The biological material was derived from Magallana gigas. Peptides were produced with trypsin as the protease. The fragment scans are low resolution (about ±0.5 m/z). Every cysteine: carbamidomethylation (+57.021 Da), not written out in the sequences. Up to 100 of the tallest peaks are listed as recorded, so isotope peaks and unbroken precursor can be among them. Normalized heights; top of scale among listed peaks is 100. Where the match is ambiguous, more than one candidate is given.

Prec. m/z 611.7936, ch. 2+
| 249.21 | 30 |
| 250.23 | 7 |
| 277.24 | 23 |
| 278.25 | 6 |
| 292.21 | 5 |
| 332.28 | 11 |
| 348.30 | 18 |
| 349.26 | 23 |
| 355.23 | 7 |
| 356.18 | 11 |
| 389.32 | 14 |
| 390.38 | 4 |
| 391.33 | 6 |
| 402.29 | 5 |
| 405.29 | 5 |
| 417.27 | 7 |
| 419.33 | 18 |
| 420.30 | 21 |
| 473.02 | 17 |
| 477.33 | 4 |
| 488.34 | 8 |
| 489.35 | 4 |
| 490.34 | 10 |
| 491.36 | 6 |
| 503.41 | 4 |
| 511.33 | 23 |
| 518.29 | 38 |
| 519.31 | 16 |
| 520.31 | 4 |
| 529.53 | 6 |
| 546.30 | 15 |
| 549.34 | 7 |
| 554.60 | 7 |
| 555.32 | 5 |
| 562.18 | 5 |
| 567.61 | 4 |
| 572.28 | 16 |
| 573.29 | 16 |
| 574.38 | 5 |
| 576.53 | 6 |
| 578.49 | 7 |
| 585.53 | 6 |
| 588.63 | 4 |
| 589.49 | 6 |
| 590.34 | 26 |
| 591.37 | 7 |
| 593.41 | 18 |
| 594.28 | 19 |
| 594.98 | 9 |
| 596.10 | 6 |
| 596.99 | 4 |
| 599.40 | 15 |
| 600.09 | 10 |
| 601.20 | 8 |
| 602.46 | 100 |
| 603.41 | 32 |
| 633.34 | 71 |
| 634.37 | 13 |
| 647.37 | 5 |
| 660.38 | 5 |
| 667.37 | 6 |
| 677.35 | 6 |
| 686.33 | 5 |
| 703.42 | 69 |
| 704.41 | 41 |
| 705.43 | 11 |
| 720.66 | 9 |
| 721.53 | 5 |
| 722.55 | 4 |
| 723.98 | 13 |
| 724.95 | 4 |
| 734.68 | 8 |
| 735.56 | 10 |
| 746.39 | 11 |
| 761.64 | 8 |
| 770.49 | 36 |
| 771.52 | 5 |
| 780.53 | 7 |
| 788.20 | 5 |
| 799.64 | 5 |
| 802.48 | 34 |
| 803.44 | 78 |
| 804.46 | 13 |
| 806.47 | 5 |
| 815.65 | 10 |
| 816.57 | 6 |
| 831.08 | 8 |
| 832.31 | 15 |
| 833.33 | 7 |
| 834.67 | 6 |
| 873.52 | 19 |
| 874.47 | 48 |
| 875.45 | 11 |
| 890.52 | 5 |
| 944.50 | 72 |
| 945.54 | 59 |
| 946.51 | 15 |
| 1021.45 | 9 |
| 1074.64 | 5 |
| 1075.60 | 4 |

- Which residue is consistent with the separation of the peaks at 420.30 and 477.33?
  The gap equals 57.03 and corresponds to glycine (G), which has a residue mass of 57.02.

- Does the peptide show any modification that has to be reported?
  No, none.

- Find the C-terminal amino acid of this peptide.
  Arginine [R].

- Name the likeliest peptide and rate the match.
  NSFAGISENQR 99%

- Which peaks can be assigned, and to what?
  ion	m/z
b3	349.26
y3	417.27
b4	420.30
b5	477.33
y9++	511.33
y4	546.30
b6-H2O	572.28
b6-NH3	573.29
b6-NH3 iso1	574.38
b6	590.34
b6 iso1	591.37
precursor-H2O++	602.46
y5	633.34
y5 iso1	634.37
b7-NH3	660.38
b7	677.35
y6	746.39
y7	803.44
y7 iso1	804.46
b8	806.47
y8	874.47
y8 iso1	875.45
y9	1021.45

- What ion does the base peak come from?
  The peak at m/z 602.46 is precursor-H2O++: the whole peptide after loss of water.

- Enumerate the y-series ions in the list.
  y3, y4, y5, y6, y7, y8 and y9.

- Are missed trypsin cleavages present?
  No.

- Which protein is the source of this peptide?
  Uncharacterized protein (CGI_10003154, K1Q005), residues 82 to 92; it is shared, with other genes numbering 1.